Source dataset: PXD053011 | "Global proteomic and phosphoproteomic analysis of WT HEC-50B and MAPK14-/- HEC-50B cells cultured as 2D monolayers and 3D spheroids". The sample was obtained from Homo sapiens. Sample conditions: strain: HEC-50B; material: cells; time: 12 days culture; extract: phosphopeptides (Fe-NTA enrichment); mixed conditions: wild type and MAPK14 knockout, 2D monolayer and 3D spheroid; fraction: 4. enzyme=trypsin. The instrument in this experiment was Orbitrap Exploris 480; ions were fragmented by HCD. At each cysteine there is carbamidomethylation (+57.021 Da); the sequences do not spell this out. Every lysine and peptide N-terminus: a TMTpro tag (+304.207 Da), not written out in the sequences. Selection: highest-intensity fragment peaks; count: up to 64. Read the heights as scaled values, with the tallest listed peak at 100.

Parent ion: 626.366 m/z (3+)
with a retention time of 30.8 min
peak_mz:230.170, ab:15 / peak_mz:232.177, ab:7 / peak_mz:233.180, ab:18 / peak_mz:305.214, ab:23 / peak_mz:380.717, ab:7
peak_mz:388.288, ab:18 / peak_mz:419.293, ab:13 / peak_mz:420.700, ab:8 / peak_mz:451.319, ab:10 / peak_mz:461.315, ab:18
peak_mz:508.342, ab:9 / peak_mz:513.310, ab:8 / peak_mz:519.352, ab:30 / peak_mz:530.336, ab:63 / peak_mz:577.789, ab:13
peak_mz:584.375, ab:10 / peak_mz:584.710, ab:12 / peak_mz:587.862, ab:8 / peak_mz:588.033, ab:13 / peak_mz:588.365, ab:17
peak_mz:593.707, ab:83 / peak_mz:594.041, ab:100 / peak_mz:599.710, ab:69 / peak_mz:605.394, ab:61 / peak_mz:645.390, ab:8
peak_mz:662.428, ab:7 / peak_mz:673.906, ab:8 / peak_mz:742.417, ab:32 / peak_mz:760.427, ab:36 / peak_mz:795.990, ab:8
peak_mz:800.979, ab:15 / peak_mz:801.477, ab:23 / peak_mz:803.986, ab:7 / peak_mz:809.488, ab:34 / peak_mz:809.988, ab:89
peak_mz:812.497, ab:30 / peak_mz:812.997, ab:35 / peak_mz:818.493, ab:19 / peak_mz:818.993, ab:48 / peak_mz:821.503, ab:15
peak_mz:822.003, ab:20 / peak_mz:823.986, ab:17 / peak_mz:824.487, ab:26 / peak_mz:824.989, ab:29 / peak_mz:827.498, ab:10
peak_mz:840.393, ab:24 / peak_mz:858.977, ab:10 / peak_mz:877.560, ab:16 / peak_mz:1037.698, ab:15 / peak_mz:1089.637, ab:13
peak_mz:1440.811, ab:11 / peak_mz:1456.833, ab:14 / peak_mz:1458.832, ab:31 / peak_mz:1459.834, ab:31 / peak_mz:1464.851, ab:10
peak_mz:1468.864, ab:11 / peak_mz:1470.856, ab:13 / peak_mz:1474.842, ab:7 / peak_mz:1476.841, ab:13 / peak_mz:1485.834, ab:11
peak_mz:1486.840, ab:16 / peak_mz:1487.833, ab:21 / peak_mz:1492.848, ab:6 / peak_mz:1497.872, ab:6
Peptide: RS(+79.97)PDKPGK (very high)
Modifications: phosphorylation on S2 | Matched intensity: 36% | Bond coverage: 5 of 7 | Observed mass: 1876.076 Da | Cleavage: one end was not made by the enzyme
Annotation: tag ion (305.21), b4++ (420.70), y1+ (451.32), b1+ (461.32), y2+ (508.34), y4++ (519.35), b2-H3PO4+ (530.34), b5-H3PO4++ (587.86), y3-NH3+ (588.37), precursor-H3PO4+++ (593.71), precursor-H3PO4+++ isotope (594.04), y3+ (605.39), int PDK (645.39), b4-H3PO4+ (742.42), b4+ (840.39), y4+ (1037.70)